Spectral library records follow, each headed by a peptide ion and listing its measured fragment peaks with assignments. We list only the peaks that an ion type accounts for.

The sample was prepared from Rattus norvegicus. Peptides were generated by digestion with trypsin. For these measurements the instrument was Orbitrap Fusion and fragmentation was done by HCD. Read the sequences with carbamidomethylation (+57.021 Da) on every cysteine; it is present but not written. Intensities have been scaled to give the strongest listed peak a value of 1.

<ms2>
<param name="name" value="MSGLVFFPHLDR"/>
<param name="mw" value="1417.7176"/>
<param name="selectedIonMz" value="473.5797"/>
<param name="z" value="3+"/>
<x>1030.55 931.47 784.40 637.34 466.24 392.71 319.17 270.65 270.18 258.14 258.09 219.08 191.09 175.12 120.08 110.07</x>
<rel_int>0.04 0.21 0.12 0.28 0.05 0.03 0.10 0.04 0.05 0.07 0.03 0.05 0.07 0.08 1.00 0.04</rel_int>
<label>"y8" "y7" "y6" "y5" "y7 2+" "y6 2+" "y5 2+" "y4 2+" "internal GLV" "internal SGL" "b3-H2O" "b2" "a2" "y1" "F immonium" "H immonium"</label>
</ms2>
How sure: confident, 99%

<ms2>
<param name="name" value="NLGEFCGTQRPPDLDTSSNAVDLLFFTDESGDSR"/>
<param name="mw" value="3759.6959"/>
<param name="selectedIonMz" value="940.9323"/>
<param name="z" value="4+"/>
<x>1501.68 1292.61 1273.57 1244.57 1236.07 1188.03 1179.53 1179.03 1163.52 1160.49 1142.48 1131.02 1130.53 1122.02 1080.99 1072.47 1045.47 1036.96 1036.47 1013.42 1007.43 995.41 988.44 979.44 944.93 936.41 901.41 866.35 850.89 848.34 765.30 650.27 632.27 582.27 571.74 561.27 521.23 507.21 434.20 414.20 377.18 295.14 286.14 285.16 267.15 262.15 228.13 200.14 120.08</x>
<rel_int>0.09 0.05 0.19 0.16 0.08 0.56 0.11 0.05 0.26 1.00 0.11 0.16 0.09 0.04 0.35 0.11 0.19 0.10 0.07 0.91 0.05 0.09 0.07 0.08 0.06 0.10 0.07 0.83 0.07 0.06 0.49 0.25 0.04 0.05 0.05 0.05 0.24 0.05 0.17 0.13 0.05 0.07 0.08 0.06 0.09 0.40 0.23 0.33 0.51</rel_int>
<label>"y13" "b24-NH3 2+" "y11" "b23 2+" "b23-NH3 2+" "b22 2+" "b22-NH3 2+" "b22-H2O 2+" "b10" "y10" "y10-H2O" "b21 2+ isotope" "b21 2+" "b21-NH3 2+" "b20 2+" "b20-NH3 2+" "b19 2+" "b19-NH3 2+" "b19-H2O 2+" "y9" "b9" "y9-H2O" "b18 2+" "b18-H2O 2+" "b17 2+" "b17-NH3 2+" "b16 2+" "y8" "b15 2+" "y8-H2O" "y7" "y6" "y6-H2O" "b10 2+" "y10-H2O 2+" "b5" "y5" "y9 2+" "y4" "b4" "y3" "internal FF" "internal AVD" "b3" "b3-H2O" "y2" "b2" "a2" "F immonium"</label>
</ms2>
How sure: confident, 99%